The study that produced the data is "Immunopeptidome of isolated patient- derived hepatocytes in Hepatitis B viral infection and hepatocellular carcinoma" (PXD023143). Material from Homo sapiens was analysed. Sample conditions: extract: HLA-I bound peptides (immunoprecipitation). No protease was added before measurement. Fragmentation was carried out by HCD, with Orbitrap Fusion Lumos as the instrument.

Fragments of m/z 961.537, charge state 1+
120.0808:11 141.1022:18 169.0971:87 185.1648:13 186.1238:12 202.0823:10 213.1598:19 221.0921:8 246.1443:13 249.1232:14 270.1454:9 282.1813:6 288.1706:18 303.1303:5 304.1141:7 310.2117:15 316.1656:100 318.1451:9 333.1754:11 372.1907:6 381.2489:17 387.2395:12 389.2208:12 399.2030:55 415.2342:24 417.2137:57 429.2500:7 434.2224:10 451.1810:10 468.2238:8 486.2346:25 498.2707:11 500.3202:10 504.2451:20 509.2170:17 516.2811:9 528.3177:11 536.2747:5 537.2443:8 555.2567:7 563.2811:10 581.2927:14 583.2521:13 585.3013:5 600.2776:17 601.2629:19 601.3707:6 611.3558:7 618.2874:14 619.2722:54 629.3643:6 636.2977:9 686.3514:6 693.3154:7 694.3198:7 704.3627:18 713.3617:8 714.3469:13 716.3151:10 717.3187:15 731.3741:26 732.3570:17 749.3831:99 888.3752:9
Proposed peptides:
  VLPAFTSNL [confident]
Modified residues: none
Intensity explained: 46%
Bonds covered: 6 of 8
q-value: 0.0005
Species: Homo sapiens
Neutral mass: 960.530 Da
Peak assignments: y2 at 246.1443 | y3 at 333.1754 | y4 at 434.2224 | y5 at 581.2927 | y7 at 749.3831 | b2 at 213.1598 | b3 at 310.2117 | b4 at 381.2489 | b5 at 528.3177 | b6 at 629.3643 | y5-H2O at 563.2811 | y7-H2O at 731.3741 | y7-NH3 at 732.3570 | b6-H2O at 611.3558 | a2 at 185.1648 | a5 at 500.3202 | a6 at 601.3707 | LPA internal at 282.1813 | TSN internal at 303.1303 | PAF internal at 316.1656 | PAFT internal at 417.2137 | LPAF internal at 429.2500 | PAFTS internal at 504.2451 | PAFTSN internal at 618.2874 | imm. F at 120.0808